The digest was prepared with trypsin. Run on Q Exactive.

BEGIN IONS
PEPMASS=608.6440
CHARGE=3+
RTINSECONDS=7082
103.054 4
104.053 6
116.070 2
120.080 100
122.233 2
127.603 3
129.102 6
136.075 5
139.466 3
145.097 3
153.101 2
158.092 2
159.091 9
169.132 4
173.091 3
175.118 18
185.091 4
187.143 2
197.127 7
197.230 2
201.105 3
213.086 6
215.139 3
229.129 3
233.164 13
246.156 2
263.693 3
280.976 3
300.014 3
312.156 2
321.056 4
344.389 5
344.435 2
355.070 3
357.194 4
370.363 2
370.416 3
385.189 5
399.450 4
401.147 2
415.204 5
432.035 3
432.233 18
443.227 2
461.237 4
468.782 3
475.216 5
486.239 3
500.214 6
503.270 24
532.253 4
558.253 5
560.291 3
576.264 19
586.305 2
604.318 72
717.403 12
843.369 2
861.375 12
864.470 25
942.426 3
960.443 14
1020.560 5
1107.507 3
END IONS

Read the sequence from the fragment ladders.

Precursor neutral mass is 1822.910 Da (m/z 608.6440, charge state 3+).

The y series is read from the C-terminus and starts from water plus a proton (19.018):
y1 175.118: +156.100 = R
y2 246.156: +71.038 = A
y3 432.233: +186.077 = W
y4 503.270: +71.037 = A
y5 604.318: +101.048 = T
y6 717.403: +113.085 = L/I
y7 864.470: +147.067 = F
y? 1020.560: +156.090 = a gap that may be R, or G + V (this step gives no order)
Interval from the last y ion to the full peptide (MH+): 803.36 = a stretch of undetermined residues

b-ion series, N-terminus onward, starting at 1.007 (a proton):
b2 213.086: +212.079 = a gap that may be D + P (this step gives no order)
b3 312.156: +99.070 = V
b4 475.216: +163.060 = Y
b5 576.264: +101.048 = T
b? 861.375: +285.111 = a stretch of undetermined residues
b? 960.443: +99.068 = V
b? 1107.507: +147.064 = F

Across the two ladders, b 576.264 to the complement of y 1020.560: 228.10 = a gap that may be D + L/I, or E + V, or M + P, or N + N (this step gives no order)
Across the two ladders, b 861.375 to the complement of y 1020.560: 57.01 = G

From these steps alone: <gap 212.079>VYT<gap 228.10>GVFLTAWAR. Mass does not tell L from I, so L stands for either.

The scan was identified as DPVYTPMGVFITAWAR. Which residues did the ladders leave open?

212.079 = DP (calculated 212.080)
228.10 = PM (calculated 228.093)
Its calculated mass is 1822.908 Da, and the precursor gives 1822.910.

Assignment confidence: 99%
Ion assignments: {"104.053": "imm. M", "120.080": "imm. F", "136.075": "imm. Y", "145.097": "TA-CO internal", "158.092": "y1-NH3", "159.091": "imm. W", "169.132": "PV-CO internal", "173.091": "TA internal", "175.118": "y1", "185.091": "a2", "187.143": "IT-CO internal", "197.127": "PV internal", "213.086": "b2", "215.139": "IT internal", "229.129": "y2-NH3", "246.156": "y2", "312.156": "b3", "385.189": "PMGV internal", "415.204": "y3-NH3", "432.233": "y3", "461.237": "PVYT internal", "475.216": "b4", "486.239": "y4-NH3", "503.270": "y4", "532.253": "PMGVF internal", "558.253": "b5-H2O", "576.264": "b5", "586.305": "y5-H2O", "604.318": "y5", "717.403": "y6", "843.369": "b8-H2O", "861.375": "b8", "864.470": "y7", "942.426": "b9-H2O", "960.443": "b9", "1020.560": "y9", "1107.507": "b10"}